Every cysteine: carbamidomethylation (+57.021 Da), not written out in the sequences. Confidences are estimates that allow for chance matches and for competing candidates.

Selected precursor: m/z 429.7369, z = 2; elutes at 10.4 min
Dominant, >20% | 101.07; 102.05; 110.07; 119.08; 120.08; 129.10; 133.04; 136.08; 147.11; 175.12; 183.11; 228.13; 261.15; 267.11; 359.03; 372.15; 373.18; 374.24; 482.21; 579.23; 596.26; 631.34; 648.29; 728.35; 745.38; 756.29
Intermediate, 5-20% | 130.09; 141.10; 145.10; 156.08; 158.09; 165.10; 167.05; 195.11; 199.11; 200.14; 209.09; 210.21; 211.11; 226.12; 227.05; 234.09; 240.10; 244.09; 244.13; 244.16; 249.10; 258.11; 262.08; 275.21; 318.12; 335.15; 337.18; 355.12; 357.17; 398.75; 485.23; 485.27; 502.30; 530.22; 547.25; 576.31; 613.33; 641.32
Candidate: INEQINK
Posterior probability: 0.98
Mods: none | Explained intensity: 41% | Bond coverage: 6 of 6 | Neutral mass: 857.459 Da
Annotation: y1-H2O at 129.10 | y6 at 745.38 | y1 at 147.11 | y2 at 261.15 | NEQ internal at 372.15 | y5 at 631.34 | y6-NH3 at 728.35 | y3 at 374.24 | imm. Q at 101.07 | imm. E at 102.05 | b2 at 228.13 | y1-NH3 at 130.09 | y4 at 502.30 | y2-NH3 at 244.13 | b2-NH3 at 211.11 | y4-NH3 at 485.27 | y5-H2O at 613.33 | b4 at 485.23 | b3 at 357.17 | a2 at 200.14

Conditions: Source species: Actinia fragacea. Sample conditions: extract: SDT buffer protein extract, trypsin digest. Protein digestion was performed with trypsin. The measurements used Q Exactive HF as the mass spectrometer and HCD for fragmentation.